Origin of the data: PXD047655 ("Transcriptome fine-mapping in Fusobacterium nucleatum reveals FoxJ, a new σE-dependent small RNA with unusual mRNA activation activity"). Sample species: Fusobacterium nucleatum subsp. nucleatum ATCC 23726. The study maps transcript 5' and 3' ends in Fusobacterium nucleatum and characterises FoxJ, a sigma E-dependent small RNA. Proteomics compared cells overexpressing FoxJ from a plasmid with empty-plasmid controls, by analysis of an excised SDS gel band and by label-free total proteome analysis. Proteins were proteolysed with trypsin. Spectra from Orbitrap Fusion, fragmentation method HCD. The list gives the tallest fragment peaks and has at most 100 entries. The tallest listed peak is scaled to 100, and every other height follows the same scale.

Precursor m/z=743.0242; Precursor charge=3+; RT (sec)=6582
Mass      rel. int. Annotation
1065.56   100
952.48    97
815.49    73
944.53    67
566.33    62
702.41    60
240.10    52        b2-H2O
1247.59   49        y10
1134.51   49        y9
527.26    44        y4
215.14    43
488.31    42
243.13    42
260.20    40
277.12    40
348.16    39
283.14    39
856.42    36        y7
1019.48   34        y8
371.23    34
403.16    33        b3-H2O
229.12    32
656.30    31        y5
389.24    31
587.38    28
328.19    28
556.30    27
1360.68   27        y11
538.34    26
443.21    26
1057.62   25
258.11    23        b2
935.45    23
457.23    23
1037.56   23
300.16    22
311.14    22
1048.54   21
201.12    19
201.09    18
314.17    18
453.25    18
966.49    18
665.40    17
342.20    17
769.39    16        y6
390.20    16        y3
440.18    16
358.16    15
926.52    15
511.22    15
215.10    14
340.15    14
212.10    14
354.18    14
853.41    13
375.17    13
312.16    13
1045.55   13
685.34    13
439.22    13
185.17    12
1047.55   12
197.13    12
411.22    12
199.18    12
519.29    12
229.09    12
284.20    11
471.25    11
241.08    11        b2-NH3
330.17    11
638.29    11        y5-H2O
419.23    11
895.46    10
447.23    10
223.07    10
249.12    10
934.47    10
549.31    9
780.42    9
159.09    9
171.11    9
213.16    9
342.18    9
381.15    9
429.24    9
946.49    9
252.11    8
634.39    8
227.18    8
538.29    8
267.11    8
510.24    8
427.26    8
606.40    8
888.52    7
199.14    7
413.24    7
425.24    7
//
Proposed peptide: EQYFEAVILDYSIEHNEK (0.99)
Modifications: none
Theoretical neutral mass: 2226.0481 Da
Mass error: +1.2 ppm
Matched intensity: 19%
Backbone bonds with an ion: 10 of 17
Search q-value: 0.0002
From protein: ParB/Sulfiredoxin domain-containing protein (HMPREF0397_1791, D5RF06)